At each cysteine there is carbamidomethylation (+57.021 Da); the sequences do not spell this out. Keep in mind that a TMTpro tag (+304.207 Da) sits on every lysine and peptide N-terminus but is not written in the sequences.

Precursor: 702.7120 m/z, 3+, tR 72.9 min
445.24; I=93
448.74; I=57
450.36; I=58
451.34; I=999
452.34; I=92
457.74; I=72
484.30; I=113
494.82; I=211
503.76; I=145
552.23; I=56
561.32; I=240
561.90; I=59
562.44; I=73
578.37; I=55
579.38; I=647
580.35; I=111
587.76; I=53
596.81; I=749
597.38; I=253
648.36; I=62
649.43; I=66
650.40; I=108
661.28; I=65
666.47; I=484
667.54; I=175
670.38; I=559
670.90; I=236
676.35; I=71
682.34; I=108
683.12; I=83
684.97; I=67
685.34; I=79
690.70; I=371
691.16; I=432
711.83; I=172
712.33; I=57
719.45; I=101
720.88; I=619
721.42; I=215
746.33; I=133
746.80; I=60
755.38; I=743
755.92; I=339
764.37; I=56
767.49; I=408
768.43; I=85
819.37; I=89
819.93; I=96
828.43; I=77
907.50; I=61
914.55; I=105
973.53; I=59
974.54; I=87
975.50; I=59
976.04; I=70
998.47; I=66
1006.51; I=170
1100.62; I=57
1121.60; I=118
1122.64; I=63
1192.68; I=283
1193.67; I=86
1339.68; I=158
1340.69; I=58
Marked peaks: 451.34 (y(1) +K); 579.38 (y(2) +Q); 666.47 (y(3) +S); 767.49 (y(4) +T); 914.55 (y(5) +F); 457.74 (y(5)²⁺); 1100.62 (y(7) +DA); 719.45 (b(4)); 907.50 (b(6) +ST); 1006.51 (b(7) +V); 503.76 (b(7)²⁺); 1121.60 (b(8) +D); 1192.68 (b(9) +A); 596.81 (b(9)²⁺); 1339.68 (b(10) +F); 670.38 (b(10)²⁺); 720.88 (b(11)²⁺ +T); 764.37 (b(12)²⁺ +S); 828.43 (b(13)²⁺ +Q); 648.36 (y(3)-H2O); 649.43 (y(3)-NH3); 685.34 (y(10)-H2O²⁺); 494.82 (b(7)-H2O²⁺); 711.83 (b(11)-H2O²⁺); 755.38 (b(12)-H2O²⁺); 819.37 (b(13)-H2O²⁺); 561.32 (b(8)²⁺ or y(2)-H2O); 452.34 (y(1) isotope); 580.35 (y(2) isotope); 667.54 (y(3) isotope); 768.43 (y(4) isotope); 1122.64 (b(8) isotope); 1193.67 (b(9) isotope); 1340.69 (b(10) isotope)
Putative peptide: LN[Deamidated]GESTVDAFTSQK
Est. probability: 0.95
Formula: C79[13C]14H150N18[15N]4O32
Matched intensity: 69%
Species: Streptomyces formicae
Order taken from the database: L1-E4, S5-T6

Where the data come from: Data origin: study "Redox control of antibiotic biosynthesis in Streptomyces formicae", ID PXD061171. The material is from Streptomyces formicae. Sample details: material: whole-cell biomass; medium: SFM agar; time: 5 days growth. The protease used was trypsin. MS instrument: Orbitrap Eclipse | fragmentation: CID. MS2 resolution: low (0.5 m/z tolerance).